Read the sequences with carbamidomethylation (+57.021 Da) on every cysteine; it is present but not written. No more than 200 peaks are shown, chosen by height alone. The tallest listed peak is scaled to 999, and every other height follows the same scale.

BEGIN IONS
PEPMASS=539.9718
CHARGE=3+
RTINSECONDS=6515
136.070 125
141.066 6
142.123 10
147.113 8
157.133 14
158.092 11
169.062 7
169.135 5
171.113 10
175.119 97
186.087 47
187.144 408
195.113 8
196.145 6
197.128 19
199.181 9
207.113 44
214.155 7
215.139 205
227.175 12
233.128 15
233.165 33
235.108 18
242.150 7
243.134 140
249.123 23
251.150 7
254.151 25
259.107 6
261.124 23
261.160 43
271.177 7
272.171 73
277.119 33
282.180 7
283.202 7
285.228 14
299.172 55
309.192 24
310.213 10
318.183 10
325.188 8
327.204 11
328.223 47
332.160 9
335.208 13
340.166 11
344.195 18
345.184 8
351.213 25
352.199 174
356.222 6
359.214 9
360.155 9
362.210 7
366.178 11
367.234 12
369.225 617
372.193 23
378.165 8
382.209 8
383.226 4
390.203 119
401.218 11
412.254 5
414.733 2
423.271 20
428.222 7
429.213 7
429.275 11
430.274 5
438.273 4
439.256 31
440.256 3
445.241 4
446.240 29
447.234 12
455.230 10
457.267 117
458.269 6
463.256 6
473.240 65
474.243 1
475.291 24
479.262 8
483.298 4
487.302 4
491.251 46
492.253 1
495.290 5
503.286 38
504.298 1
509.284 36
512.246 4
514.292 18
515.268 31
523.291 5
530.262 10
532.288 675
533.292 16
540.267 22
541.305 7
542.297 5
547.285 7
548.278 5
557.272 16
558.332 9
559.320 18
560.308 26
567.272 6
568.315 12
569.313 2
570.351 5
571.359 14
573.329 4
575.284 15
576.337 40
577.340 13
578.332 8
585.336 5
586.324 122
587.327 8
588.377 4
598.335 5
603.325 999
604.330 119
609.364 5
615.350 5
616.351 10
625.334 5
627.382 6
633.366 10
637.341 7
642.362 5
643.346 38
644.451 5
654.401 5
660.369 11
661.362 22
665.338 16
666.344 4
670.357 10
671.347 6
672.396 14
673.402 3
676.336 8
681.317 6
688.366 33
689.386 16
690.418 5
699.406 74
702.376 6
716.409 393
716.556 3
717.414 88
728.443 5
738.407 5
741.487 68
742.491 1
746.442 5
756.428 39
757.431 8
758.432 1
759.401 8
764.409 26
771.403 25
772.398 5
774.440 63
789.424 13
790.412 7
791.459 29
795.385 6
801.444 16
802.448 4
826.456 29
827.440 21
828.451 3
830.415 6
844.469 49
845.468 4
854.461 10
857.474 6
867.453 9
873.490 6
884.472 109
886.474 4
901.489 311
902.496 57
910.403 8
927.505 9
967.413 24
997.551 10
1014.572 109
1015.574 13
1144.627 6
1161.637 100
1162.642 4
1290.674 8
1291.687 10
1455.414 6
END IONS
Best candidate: no confident match

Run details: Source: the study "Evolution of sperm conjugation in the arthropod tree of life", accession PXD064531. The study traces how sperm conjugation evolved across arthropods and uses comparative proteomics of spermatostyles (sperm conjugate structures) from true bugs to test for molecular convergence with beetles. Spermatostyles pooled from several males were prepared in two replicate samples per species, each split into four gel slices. Experimental condition: organism: Cuerna striata; material: spermatostyles (pooled from several males); extract: SDS-PAGE gel slice, in-gel tryptic digest; fraction: gel slice 3. Digestion: trypsin. The spectra were recorded on Orbitrap Fusion Lumos.